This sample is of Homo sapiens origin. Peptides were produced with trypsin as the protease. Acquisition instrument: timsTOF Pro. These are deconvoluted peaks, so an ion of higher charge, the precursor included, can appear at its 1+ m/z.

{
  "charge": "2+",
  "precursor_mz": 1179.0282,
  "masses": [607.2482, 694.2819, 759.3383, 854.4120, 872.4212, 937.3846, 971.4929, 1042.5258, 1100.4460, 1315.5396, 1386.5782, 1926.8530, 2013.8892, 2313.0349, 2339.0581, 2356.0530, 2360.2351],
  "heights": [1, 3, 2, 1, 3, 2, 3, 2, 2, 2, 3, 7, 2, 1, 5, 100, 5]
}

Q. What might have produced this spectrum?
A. LTESPC(+57.02)ALVASQYGWSGN(+0.98)MER (confidence 90%)

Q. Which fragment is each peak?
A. {"y5": 607.25, "y6": 694.28, "y8": 937.38, "y9": 1100.45, "y11": 1315.54, "y12": 1386.58, "y17": 1926.85, "y18": 2013.89, "b7": 759.34, "b8": 872.42, "b9": 971.49, "b10": 1042.53, "b8-18": 854.41}